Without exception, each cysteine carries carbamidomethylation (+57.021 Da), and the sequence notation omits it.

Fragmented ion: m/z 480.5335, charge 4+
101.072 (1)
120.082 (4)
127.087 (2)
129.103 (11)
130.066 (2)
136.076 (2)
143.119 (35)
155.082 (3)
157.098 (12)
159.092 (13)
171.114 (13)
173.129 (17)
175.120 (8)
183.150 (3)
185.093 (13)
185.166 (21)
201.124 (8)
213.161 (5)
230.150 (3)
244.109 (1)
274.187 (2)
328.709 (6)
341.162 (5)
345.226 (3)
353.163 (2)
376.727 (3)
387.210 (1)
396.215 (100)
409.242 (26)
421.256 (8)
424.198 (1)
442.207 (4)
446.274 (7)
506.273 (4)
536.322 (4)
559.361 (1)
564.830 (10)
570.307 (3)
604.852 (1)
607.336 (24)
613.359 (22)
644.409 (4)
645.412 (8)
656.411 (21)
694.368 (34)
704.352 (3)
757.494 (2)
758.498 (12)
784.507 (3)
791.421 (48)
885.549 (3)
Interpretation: N[+0.9840]IPRLVPGWTKPITIGR
Match confidence: moderate, 75%
Other candidates: NIPRLVPGWTKPITIGR as its M+1 isotope - very weak, 15%
From protein: Isocitrate dehydrogenase [NADP], mitochondrial (IDH2, P48735)
Assigned peaks (top candidate):
101.072 (1) (none)
120.082 (4) (none)
127.087 (2) (none)
129.103 (11) (none)
130.066 (2) (none)
136.076 (2) (none)
143.119 (35) (none)
155.082 (3) (none)
157.098 (12) (none)
159.092 (13) (Imm-W)
171.114 (13) (none)
173.129 (17) (none)
175.120 (8) (y1)
183.150 (3) (none)
185.093 (13) (none)
185.166 (21) (none)
201.124 (8) (a2)
213.161 (5) (none)
230.150 (3) (none)
244.109 (1) (none)
274.187 (2) (none)
328.709 (6) (y6++)
341.162 (5) (internal PGW)
345.226 (3) (y3)
353.163 (2) (none)
376.727 (3) (none)
387.210 (1) (none)
396.215 (100) (none)
409.242 (26) (y11+++)
421.256 (8) (none)
424.198 (1) (none)
442.207 (4) (internal PGWT)
446.274 (7) (y4)
506.273 (4) (none)
536.322 (4) (y9++)
559.361 (1) (y5)
564.830 (10) (y10++)
570.307 (3) (internal PGWTK)
604.852 (1) (none)
607.336 (24) (none)
613.359 (22) (y11++)
644.409 (4) (none)
645.412 (8) (none)
656.411 (21) (y6)
694.368 (34) (none)
704.352 (3) (none)
757.494 (2) (none)
758.498 (12) (none)
784.507 (3) (y7)
791.421 (48) (none)
885.549 (3) (y8)

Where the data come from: Sample species: Homo sapiens. The sample: material: cell line; clinical group: cervical cancer; strain: ME180C13. The enzyme used for digestion was trypsin. The fragmentation method was HCD.